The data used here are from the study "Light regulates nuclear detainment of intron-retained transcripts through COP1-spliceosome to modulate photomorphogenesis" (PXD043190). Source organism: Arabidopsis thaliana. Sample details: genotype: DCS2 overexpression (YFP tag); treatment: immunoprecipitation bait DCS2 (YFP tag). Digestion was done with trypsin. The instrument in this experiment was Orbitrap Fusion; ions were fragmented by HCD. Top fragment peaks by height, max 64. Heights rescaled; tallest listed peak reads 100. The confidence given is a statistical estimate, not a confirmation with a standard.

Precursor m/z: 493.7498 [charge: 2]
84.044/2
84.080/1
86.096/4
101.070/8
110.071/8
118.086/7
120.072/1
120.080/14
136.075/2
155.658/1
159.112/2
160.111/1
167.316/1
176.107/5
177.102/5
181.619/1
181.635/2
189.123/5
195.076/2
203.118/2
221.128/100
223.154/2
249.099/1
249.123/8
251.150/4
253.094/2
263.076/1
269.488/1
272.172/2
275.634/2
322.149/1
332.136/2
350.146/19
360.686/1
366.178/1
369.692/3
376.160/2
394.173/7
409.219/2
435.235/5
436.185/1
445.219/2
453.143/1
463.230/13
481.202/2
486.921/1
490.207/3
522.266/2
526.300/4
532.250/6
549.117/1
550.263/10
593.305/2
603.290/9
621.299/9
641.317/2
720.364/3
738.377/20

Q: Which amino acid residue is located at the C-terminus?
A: Valine, i.e. V.

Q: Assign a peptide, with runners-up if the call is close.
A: TFPDHLSAV
Estimated probability: 0.95

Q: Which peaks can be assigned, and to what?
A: 86.096 [imm(L/I)], 110.071 [imm(H)], 118.086 [y1], 120.080 [imm(F)], 189.123 [y2], 221.128 [a2], 223.154 [int HL-28], 249.123 [b2], 251.150 [int HL], 253.094 [int DH], 350.146 [int PDH], 360.686 [y7-18(2+)], 366.178 [int DHL], 369.692 [y7(2+)], 409.219 [int HLSA], 463.230 [int PDHL], 526.300 [y5], 550.263 [int PDHLS], 621.299 [int PDHLSA], 720.364 [y7-18], 738.377 [y7]

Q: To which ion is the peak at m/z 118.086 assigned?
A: The signal at m/z 118.086 corresponds to y1, namely the last residue (V), charge 1+.

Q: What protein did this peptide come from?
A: S-adenosylmethionine carrier 1, chloroplastic/mitochondrial (SAMC1, Q94AG6), residues 128 to 136 (not unique: other genes encoding it, 2).

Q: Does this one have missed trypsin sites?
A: Zero missed sites.